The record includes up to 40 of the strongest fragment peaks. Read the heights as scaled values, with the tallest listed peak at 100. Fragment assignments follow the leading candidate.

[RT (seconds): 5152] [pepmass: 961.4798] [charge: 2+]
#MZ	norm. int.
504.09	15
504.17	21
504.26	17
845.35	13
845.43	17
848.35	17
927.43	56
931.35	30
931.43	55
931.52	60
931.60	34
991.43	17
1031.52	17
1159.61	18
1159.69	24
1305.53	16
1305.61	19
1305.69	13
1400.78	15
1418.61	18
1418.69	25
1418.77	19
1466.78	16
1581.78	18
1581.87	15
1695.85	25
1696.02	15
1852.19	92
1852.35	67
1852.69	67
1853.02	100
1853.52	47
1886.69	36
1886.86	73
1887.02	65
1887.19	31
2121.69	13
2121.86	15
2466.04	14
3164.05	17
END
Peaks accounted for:
931.52,y8
1418.69,b13
1159.69,y10
504.17,y4
1305.61,b12
1581.78,y14
991.43,b9
848.35,y15 2+
1466.78,y13
1400.78,b13-H2O
Leading candidate: NIIDSGYEVSNLINENK
Confidence: 90%
Alternative assignments: none
Mods: none
Precursor mass error: +1.1 ppm
Source protein: Adenylosuccinate synthetase (purA, Q6MSC7)
Position in protein: 202-218
Peptide ends: one end was not made by the enzyme

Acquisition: The study covers Mycoplasmoides genitalium G37 and Mycoplasma mycoides subsp. capri str. GM12. Peptides were generated by digestion with trypsin. Recorded on LTQ Orbitrap Velos Pro. The fragment scans are low resolution (about ±0.5 m/z).